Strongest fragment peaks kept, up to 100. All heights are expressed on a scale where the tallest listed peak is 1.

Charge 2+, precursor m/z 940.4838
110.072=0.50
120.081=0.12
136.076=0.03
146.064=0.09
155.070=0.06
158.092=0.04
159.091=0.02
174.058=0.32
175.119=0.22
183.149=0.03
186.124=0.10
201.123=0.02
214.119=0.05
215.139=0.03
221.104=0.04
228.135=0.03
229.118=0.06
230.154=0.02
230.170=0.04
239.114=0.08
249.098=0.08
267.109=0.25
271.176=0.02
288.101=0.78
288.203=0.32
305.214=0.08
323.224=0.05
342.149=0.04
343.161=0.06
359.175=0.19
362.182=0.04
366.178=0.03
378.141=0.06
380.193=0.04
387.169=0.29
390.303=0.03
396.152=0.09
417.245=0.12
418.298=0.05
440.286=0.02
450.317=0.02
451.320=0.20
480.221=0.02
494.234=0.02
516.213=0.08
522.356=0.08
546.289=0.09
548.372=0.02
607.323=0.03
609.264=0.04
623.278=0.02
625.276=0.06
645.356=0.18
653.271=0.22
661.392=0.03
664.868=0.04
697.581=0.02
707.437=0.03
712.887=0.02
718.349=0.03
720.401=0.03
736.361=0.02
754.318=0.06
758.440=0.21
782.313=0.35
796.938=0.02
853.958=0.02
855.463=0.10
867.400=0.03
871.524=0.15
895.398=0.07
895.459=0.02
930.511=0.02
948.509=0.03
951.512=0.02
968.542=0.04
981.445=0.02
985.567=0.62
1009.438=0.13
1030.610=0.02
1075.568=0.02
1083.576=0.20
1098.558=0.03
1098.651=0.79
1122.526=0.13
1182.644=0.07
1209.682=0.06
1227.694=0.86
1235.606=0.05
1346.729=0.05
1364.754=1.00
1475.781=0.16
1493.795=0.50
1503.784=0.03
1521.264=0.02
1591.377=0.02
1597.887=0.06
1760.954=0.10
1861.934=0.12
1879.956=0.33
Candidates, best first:
* (+42.01)-MNVEHEINLLVEEIR - confident, 99%
Chemical formula: C81H134N22O27S
Theoretical neutral mass: 1878.9509 Da
Precursor error: +1.1 ppm
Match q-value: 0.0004
Protein's organism: Python bivittatus
Observed mass: 1878.953 Da
Order not fixed by the main ion series: none
Interpreted peaks:
* 1364.754 = y11
* 1227.694 = y10
* 1098.651 = y9
* 288.101 = b2
* 985.567 = y8
* 1493.795 = y12
* 110.072 = immonium H
* 782.313 = b6
* 1879.956 = precursor
* 174.058 = b1
* 288.203 = y2
* 387.169 = b3
* 267.109 = int EH
* 175.119 = y1
* 653.271 = b5
* 758.440 = y6
* 359.175 = a3
* 645.356 = y5
* 1475.781 = y12-H2O
* 871.524 = y7
* 1122.526 = b9
* 1009.438 = b8
* 417.245 = y3
* 186.124 = int NV-CO
* 396.152 = int EHE
* 146.064 = a1
* 546.289 = y4
* 239.114 = int EH-CO
* 249.098 = int EH-H2O
* 516.213 = b4
* 895.398 = b7
* 754.318 = a6
* 343.161 = int NVE
* 378.141 = int EHE-H2O
* 1209.682 = y10-H2O
* 229.118 = int VE
* 625.276 = a5
* 214.119 = int NV
* 1235.606 = b10
* 362.182 = int HEI-H2O
* 968.542 = y8-NH3
* 380.193 = int HEI
* 158.092 = y1-NH3
* 366.178 = int VEH
* 228.135 = int IN
* 867.400 = a7
* 853.958 = y14²⁺
* 480.221 = int NVEH
* 981.445 = a8
* 271.176 = y2-NH3
* 494.234 = int HEIN
* 796.938 = y13²⁺
* 201.123 = int VE-CO
* 440.286 = int NLLV

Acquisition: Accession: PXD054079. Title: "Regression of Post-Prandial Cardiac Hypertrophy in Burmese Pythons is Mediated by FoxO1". The sample originates from Python bivittatus. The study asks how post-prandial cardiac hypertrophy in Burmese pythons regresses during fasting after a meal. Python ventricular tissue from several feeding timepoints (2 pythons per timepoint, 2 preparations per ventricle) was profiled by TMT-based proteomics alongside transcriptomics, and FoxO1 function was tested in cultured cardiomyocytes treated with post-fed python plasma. Sample details: material: heart ventricle tissue; mixed: pooled feeding timepoints (TMT multiplex). Proteins were subjected to digestion with trypsin. Instrument = Q Exactive HF-X. Peaks come from MaxQuant's processed lists, in which most multiply charged fragments are given as 1+.